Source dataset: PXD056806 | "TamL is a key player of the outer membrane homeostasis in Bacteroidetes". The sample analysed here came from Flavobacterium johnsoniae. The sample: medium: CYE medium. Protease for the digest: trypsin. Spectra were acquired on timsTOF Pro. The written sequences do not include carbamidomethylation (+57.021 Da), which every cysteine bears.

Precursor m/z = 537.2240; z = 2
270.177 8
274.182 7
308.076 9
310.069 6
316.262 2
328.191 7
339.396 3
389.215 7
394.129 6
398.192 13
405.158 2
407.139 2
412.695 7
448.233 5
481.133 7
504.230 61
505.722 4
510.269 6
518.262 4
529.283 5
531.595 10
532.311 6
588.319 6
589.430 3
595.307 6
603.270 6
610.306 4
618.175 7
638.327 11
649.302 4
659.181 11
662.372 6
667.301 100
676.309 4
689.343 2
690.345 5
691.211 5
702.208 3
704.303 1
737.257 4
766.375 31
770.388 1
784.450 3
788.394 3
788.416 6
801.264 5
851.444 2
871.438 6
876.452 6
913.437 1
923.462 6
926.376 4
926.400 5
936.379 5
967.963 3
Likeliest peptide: M[Oxidation]CVYDDVR [99%]
Mods: oxidation on M1
Formula: C43H68N12O16S2
Intensity explained: 36%
Backbone bonds with an ion: 5 of 7
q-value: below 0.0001
Ions assigned:
y2 274.182
b2 308.076
y3 389.215
b3 407.139
y5-H2O 649.302
y5 667.301
y6 766.375
y7 926.400